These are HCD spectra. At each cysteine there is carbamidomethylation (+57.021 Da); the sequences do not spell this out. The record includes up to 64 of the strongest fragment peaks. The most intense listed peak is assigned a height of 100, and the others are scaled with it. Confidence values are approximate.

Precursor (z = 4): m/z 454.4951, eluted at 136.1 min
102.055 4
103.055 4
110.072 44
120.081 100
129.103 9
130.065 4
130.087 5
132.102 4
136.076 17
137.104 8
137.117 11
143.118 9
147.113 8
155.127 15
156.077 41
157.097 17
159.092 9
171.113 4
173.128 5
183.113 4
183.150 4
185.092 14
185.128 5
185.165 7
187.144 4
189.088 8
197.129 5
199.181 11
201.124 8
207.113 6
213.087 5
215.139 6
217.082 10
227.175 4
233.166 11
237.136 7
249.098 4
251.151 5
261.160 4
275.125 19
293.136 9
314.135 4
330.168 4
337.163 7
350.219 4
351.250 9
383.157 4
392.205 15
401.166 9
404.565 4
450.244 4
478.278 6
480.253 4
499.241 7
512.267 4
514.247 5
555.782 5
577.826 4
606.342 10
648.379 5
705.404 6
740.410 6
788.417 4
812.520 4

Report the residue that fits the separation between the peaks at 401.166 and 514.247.
Delta = 113.081; match: leucine or isoleucine (L/I) (residue mass 113.084).

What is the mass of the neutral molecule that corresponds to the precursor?
Evaluating 4 × (m/z − 1.00728) gives 1813.951 Da.

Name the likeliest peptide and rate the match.
SPSELFAQHIVTIVHH
Match confidence: confident

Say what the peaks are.
120.081 immonium F, 110.072 immonium H, 156.077 y1, 275.125 y2-18, 157.097 a2, 392.205 y3, 185.092 b2, 233.166 int. LF-28, 217.082 int. SE, 606.342 y5, 293.136 y2, 401.166 b4, 189.088 int. SE-28, 201.124 int. VT, 237.136 int. VH, 499.241 b9^2+, 337.163 int. AQH, 478.278 y8^2+, 705.404 y6, 215.139 int. TI, 173.128 int. VT-28, 197.129 int. TI-18, 514.247 b5, 251.151 int. HI, 555.782 b10^2+, 577.826 y10^2+, 183.113 int. VT-18, 261.160 int. LF, 102.055 immonium E, 314.135 int. PSE, 383.157 b4-18, 187.144 int. TI-28, 350.219 int. HIV, 450.244 int. AQHI, 330.168 int. SEL